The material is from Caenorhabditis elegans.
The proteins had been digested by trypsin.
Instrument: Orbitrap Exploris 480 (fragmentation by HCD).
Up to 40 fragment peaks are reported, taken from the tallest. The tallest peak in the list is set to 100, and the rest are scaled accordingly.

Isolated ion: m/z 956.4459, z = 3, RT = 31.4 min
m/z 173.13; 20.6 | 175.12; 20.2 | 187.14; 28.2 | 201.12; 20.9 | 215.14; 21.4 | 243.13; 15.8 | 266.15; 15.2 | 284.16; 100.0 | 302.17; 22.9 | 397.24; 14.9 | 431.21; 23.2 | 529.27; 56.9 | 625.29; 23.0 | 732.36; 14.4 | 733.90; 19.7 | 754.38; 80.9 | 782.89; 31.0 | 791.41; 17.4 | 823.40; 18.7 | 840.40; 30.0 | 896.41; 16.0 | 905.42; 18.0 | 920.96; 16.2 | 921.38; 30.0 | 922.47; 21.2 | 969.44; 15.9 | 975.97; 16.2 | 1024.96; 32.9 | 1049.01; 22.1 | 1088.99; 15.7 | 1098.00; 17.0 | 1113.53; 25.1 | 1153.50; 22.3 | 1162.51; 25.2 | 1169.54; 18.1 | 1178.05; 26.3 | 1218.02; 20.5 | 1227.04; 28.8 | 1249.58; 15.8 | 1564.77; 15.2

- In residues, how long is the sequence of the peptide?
  The peptide is 24 residues long.

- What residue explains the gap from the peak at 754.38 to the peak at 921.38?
  Gap: 167.00 | Match: serine (S) with phosphorylation | Residue mass: 167.00

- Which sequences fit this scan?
  ISTLEEEQEEDTTITKVS[Phospho]PQPQER (prob. 0.99)

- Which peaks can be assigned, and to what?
  175.12 y1 | 529.27 y4 | 754.38 y6 | 921.38 y7 | 1249.58 y10 | 625.29 y10 2+ | 732.36 y12 2+ | 1564.77 y13 | 782.89 y13 2+ | 840.40 y14 2+ | 969.44 y16 2+ | 1162.51 y19 2+ | 1227.04 y20 2+ | 201.12 b2 | 302.17 b3 | 823.40 y7-H3PO4 | 922.47 y8-H3PO4 | 733.90 y13-H3PO4 2+ | 791.41 y14-H3PO4 2+ | 896.41 y15-NH3 2+ | 1024.96 y17-NH3 2+ | 1049.01 y18-H3PO4 2+ | 1088.99 y18-H2O 2+ | 1113.53 y19-H3PO4 2+ | 1153.50 y19-H2O 2+ | 1178.05 y20-H3PO4 2+ | 1218.02 y20-H2O 2+ | 284.16 b3-H2O | 397.24 b4-H2O | 173.13 a2 | 187.14 internal-TL-CO | 215.14 internal-TL | 243.13 internal-LE | 431.21 internal-STLE

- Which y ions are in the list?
  y1, y4, y6, y7, y10, y12, y13, y14, y16, y19 and y20.

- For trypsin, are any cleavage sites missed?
  1, C-terminal to K16.

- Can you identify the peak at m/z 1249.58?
  The peak at m/z 1249.58 belongs to y10, i.e. the last 10 residues (TKVSPQPQER), charge 1+.

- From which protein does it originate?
  Guanyl-specific ribonuclease pgl-3 (pgl-3, G5EBV6), residues 556 to 579.